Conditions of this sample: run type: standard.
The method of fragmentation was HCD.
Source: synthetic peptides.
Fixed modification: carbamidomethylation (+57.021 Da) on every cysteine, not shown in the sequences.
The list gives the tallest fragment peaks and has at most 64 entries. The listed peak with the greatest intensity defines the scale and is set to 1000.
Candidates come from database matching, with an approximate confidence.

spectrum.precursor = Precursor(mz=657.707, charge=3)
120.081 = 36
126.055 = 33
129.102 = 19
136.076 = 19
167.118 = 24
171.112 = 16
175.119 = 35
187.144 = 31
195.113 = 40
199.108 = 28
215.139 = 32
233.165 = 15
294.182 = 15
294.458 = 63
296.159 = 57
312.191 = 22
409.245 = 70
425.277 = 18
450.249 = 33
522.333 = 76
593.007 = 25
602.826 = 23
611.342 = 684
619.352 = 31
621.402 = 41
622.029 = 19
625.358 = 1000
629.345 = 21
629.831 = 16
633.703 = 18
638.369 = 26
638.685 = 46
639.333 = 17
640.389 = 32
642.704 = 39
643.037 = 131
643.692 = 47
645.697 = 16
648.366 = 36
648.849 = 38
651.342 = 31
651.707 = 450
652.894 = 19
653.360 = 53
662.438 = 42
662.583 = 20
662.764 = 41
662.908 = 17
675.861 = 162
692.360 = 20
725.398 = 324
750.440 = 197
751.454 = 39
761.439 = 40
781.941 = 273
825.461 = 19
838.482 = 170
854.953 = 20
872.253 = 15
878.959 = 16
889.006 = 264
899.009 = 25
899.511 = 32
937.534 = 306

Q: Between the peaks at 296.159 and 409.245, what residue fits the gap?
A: The observed gap, 113.086, agrees with the residue mass of leucine or isoleucine (L/I), 113.084.

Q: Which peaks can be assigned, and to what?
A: 175.119 (y1 +R), 450.249 (y3 +QF), 611.342 (y9²⁺), 675.861 (y10²⁺ +E), 725.398 (y11²⁺ +V), 781.941 (y12²⁺ +L), 838.482 (y13²⁺ +L), 889.006 (y14²⁺ +T), 593.007 (y14³⁺), 937.534 (y15²⁺ +P), 625.358 (y15³⁺), 195.113 (b2 +PP), 296.159 (b3 +T), 409.245 (b4 +L), 522.333 (b5 +L), 621.402 (b6 +V), 750.440 (b7 +E), 761.439 (b13²⁺), 825.461 (b14²⁺ +Q), 899.009 (b15²⁺ +F), 602.826 (y9-NH3²⁺), 167.118 (a2), 651.707 (p-H2O³⁺), 171.112 (int(PT-CO)), 187.144 (int(TL-CO)), 199.108 (int(PT)), 215.139 (int(TL)), 294.182 (int(PTL-H2O)), 312.191 (int(PTL)), 425.277 (int(PTLL)), 120.081 (imm. F), 136.076 (imm. Y), 899.511 (b15²⁺ isotope)

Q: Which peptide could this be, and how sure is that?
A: PPTLLVEPYLRIEQFR
Reliability: very high
Not ruled out: none close